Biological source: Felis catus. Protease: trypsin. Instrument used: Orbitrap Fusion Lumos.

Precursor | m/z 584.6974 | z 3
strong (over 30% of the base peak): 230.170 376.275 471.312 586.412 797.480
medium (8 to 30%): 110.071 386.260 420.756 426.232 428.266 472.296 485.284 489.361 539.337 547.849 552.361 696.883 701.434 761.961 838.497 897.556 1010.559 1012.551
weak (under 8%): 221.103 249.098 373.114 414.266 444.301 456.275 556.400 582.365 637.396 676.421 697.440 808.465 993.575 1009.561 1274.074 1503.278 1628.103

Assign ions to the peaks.
y1 +K[+229.1629] at 376.275 | y2 +I at 489.361 | y3 +P at 586.412 | y4 +D at 701.434 | y6 +PV at 897.556 | y10++ at 697.440 | b2 +[+229.1629]-EI at 472.296 | b5++ +LNR at 428.266 | b5-NH3 at 838.497 | a2 at 444.301 | whole tag at 230.170

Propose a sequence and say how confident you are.
1) [+229.1629]-EILNRPVDPIK[+229.1629]	high, 99%

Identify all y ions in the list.
y1, y2, y3, y4, y6 and y10.

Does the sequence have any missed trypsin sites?
None present.

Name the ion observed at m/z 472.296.
m/z 472.296 is due to b2, that is, the first 2 residues (EI), charge 1+.